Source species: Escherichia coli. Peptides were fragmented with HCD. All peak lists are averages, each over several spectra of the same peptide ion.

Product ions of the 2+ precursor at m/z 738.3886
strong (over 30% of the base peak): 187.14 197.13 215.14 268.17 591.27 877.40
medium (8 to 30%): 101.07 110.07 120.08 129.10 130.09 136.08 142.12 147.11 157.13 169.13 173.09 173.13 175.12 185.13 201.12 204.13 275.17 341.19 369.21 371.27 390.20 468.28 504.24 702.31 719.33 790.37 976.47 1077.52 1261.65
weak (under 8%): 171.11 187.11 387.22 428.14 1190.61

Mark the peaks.
147.11 y1 | 204.13 y2 | 275.17 y3 | 390.20 y4 | 504.24 y5 | 591.27 y6 | 719.33 y7 | 790.37 y8 | 877.40 y9 | 976.47 y10 | 1077.52 y11 | 1190.61 y12 | 1261.65 y13 | 215.14 b2 | 129.10 y1-H2O | 130.09 y1-NH3 | 187.11 y2-NH3 | 702.31 y7-NH3 | 197.13 b2-H2O | 268.17 b3-H2O | 187.14 a2 | 157.13 internal AL-CO | 173.09 internal TA | 173.13 internal TV-CO | 185.13 internal AL | 201.12 internal TV | 387.22 internal TALT | 101.07 immonium Q

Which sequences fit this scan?
* ITALTVSAQSNDAGK, probability 0.99

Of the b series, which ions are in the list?
b2.

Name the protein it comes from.
N-acetyl-gamma-glutamyl-phosphate reductase (argC, P11446), residues 29 to 43.

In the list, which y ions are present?
y1, y2, y3, y4, y5, y6, y7, y8, y9, y10, y11, y12 and y13.